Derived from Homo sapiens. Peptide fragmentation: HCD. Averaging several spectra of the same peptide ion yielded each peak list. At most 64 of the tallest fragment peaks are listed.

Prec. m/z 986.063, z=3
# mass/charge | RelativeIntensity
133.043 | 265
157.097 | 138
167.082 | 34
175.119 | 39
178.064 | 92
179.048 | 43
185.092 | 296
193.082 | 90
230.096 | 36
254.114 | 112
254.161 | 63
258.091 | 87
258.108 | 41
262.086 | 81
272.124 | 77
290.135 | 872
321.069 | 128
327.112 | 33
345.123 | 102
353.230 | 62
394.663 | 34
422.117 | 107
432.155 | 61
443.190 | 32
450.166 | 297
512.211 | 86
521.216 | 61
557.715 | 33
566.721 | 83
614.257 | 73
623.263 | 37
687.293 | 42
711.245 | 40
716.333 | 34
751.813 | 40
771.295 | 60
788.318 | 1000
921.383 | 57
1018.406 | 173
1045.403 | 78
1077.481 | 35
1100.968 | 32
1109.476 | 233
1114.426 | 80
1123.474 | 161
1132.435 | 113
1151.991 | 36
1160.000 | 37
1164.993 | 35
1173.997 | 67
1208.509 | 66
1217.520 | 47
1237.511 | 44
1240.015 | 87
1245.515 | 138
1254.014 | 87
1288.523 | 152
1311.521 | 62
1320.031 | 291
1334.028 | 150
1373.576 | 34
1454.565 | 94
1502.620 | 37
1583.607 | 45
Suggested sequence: RPVC[Carbamidomethyl]C[Carbamidomethyl]DPC[Carbamidomethyl]SLQEGC[Carbamidomethyl]C[Carbamidomethyl]RPITC[Carbamidomethyl]C[Carbamidomethyl]PSS
Confidence in the match: 99%
Competing matches: none
Chemical formula: C113H186N38O41S7; Order not shown by the fragments: R1-P2, C4-D6, G13-C14, P17-I18
Matched peaks:
133.043 imm C(cam)
157.097 int(PS-CO)
167.082 int(PS-H2O)
185.092 int(PS)
193.082 y_2
230.096 int(PC[Carbamidomethyl]-CO)
254.161 b_2
258.091 int(PC[Carbamidomethyl])
258.108 int(QE)
262.086 int(TC[Carbamidomethyl])
272.124 y_3-H2O
290.135 y_3
321.069 int(C[Carbamidomethyl]C[Carbamidomethyl])
327.112 int(PC[Carbamidomethyl]S-H2O)
345.123 int(PC[Carbamidomethyl]S)
353.230 b_3
394.663 b_6 2+
422.117 int(TC[Carbamidomethyl]C[Carbamidomethyl])
432.155 y_4-H2O
443.190 b_7 2+
450.166 y_4
557.715 b_9-H2O 2+
566.721 b_9 2+
614.257 b_10-H2O 2+
623.263 b_10 2+
687.293 b_11 2+
711.245 y_6
751.813 b_12 2+
771.295 b_6-NH3
788.318 b_6
921.383 y_8
1018.406 b_16 2+
1045.403 b_8
1077.481 y_9
1114.426 b_9-H2O
1123.474 b_18 2+
1132.435 b_9
1164.993 b_19-H2O 2+
1173.997 b_19 2+
1217.520 a_10
1237.511 y_10
1245.515 b_10
1254.014 b_20 2+
1334.028 b_21 2+
1373.576 b_11
1454.565 y_12
1502.620 b_12
1583.607 y_13